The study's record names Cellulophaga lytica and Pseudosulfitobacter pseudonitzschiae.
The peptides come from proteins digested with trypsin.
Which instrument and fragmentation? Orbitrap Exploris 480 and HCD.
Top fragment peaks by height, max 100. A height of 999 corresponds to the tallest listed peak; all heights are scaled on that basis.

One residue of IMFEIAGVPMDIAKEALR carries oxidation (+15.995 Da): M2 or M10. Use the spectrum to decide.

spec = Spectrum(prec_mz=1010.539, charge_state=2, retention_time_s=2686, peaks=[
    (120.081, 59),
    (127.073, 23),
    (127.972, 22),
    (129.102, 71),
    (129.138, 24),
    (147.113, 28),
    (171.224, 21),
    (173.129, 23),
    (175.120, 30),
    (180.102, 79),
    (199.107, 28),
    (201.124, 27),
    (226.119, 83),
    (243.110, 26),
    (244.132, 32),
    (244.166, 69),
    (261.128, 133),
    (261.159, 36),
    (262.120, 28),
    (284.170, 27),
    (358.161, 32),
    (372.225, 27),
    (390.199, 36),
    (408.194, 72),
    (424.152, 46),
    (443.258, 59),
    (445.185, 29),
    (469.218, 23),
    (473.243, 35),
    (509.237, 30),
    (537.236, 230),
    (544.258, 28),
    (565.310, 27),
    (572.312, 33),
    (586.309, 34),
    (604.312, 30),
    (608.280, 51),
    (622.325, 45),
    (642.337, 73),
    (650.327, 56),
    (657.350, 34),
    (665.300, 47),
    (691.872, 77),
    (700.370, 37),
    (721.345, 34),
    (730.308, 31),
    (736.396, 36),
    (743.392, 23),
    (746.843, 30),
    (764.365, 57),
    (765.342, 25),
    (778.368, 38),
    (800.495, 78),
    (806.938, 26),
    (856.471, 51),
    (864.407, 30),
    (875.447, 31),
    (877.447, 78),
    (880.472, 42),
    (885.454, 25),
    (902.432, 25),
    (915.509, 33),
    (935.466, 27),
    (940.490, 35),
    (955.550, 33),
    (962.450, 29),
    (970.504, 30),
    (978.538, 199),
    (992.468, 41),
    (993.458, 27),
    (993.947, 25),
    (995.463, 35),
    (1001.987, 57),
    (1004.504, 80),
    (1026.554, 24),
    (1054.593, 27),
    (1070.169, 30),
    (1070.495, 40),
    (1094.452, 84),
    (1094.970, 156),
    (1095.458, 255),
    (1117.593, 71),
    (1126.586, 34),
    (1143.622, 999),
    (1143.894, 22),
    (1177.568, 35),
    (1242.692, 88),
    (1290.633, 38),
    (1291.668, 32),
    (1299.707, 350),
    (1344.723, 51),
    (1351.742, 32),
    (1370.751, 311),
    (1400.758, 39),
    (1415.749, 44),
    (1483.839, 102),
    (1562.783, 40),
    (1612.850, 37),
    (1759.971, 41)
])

The site is M2, that is, IM[+15.9949]FEIAGVPMDIAKEALR. Supporting ion data: y10 at 1143.622, y12 at 1299.707 and y13 at 1370.751. Fit: M2, not M10.

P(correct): 99%
Peaks accounted for: immonium F 120.081; y1 175.120; b2 261.128; FEI internal 390.199; b3 408.194; M[+15.9949]FE internal 424.152; b4 537.236; y10++ 572.312; a5 622.325; b5 650.327; b6 721.345; b7 778.368; y7 800.495; y15++ 806.938; b8 877.447; y16++ 880.472; y8 915.509; precursor-CH4SO++ 978.538; y10-NH3 1126.586; y10 1143.622; y11 1242.692; y12 1299.707; y13 1370.751; y14 1483.839; y15 1612.850; y16 1759.971